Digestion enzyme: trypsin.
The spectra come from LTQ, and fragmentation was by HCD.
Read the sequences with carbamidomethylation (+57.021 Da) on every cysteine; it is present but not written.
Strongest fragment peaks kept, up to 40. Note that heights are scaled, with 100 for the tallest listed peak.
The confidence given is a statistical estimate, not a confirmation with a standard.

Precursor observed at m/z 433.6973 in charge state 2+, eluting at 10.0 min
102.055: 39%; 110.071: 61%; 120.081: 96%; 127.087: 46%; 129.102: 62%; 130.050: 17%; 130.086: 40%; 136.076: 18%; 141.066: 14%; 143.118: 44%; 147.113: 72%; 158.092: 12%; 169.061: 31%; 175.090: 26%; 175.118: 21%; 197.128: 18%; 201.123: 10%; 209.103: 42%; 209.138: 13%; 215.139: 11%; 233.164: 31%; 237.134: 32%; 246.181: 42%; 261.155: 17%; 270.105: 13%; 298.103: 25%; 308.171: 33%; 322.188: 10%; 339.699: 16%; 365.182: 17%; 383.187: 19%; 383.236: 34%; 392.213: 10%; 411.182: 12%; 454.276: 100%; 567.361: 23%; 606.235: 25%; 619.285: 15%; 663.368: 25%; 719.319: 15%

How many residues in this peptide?
7 residues in total.

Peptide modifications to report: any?
Modifications to report: none.

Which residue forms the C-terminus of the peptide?
That is lysine (K).

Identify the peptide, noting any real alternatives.
FLDDDNK
Probability correct: 95%
Next best: none close

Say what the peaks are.
y1 147.113, y6 719.319, b2 261.155, b5 606.235, y1-18 129.102, y1-17 130.086, a2 233.164, immonium F 120.081